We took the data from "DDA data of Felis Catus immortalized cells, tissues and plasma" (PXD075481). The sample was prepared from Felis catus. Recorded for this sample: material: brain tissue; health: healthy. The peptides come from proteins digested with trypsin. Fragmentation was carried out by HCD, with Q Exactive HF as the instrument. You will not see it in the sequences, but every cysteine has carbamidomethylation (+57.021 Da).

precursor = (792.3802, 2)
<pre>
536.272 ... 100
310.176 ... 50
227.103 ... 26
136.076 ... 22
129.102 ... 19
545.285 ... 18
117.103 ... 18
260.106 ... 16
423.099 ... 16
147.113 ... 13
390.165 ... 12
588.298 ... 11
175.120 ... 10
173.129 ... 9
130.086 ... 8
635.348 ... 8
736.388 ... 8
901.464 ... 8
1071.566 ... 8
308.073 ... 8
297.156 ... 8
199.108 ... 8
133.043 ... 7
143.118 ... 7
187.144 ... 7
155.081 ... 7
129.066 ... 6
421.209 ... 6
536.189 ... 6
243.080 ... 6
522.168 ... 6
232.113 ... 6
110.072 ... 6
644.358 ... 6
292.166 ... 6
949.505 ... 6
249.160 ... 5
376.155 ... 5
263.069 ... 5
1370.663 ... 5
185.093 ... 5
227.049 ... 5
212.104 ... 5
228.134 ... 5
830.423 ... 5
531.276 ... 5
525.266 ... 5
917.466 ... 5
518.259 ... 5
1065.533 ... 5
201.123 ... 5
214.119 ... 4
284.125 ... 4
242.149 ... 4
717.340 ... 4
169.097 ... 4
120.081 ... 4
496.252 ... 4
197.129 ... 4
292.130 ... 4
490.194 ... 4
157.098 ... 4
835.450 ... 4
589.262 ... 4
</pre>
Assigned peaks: 536.272 y4, 310.176 y2, 227.103 internal PE, 136.076 Imm-Y, 129.102 y1-H2O, 260.106 b2, 423.099 internal CM(ox)D, 147.113 y1, 390.165 internal PEY, 173.129 internal VT-CO, 130.086 y1-NH3, 736.388 y6, 308.073 internal CM(ox), 199.108 internal PE-CO, 133.043 Imm-C(cam), 421.209 y3-H2O, 522.168 b4, 232.113 a2, 292.166 y2-H2O, 949.505 y8, 376.155 internal M(ox)DL, 263.069 internal M(ox)D, 228.134 internal LN, 518.259 y4-H2O, 201.123 internal VT, 214.119 internal NV, 197.129 internal VP, 490.194 internal M(ox)DLN, 835.450 y7
ID: VCM(ox)DLNVTVPEYK - 99%
Formula: C68H110N16O23S2; Calculated mass: 1582.7371 Da; Backbone bonds with an ion: 8 of 12; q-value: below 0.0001; Species: Felis catus; Order not fixed by the main ion series: V1-C2, M3-D4, T8-V9, P10-E11